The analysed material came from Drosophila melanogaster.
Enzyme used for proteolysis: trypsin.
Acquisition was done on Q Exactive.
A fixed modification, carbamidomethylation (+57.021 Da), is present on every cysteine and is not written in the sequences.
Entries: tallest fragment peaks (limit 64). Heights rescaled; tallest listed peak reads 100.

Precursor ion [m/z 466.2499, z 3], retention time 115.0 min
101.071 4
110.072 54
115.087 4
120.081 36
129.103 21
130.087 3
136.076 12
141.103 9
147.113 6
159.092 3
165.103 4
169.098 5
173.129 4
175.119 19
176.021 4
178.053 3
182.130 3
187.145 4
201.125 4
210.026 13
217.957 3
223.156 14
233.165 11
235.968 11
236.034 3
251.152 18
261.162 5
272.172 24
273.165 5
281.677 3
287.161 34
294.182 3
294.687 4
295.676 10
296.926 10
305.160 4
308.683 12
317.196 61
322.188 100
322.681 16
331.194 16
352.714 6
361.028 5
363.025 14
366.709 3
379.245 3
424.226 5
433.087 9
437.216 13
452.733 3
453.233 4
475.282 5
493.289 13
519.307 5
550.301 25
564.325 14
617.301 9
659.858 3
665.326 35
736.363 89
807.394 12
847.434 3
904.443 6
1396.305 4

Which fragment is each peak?
mz,ion
322.188,y2
736.363,y6
110.072,imm. H
120.081,imm. F
665.326,y5
287.161,b5-NH3²⁺
550.301,y4
175.119,y1
251.152,b2
322.681,b6-NH3²⁺
331.194,b6²⁺
223.156,a2
437.216,y3
493.289,b4
807.394,y7
295.676,b5²⁺
141.103,internal-PA-CO
424.226,b8²⁺
475.282,b4-H2O
169.098,internal-PA
305.160,y2-NH3
453.233,y8²⁺+i
452.733,y8²⁺
366.709,b7²⁺
379.245,b3

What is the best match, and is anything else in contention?
HLKNPAADLDFR (0.99)

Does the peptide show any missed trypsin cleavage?
Missed after K3; count 1.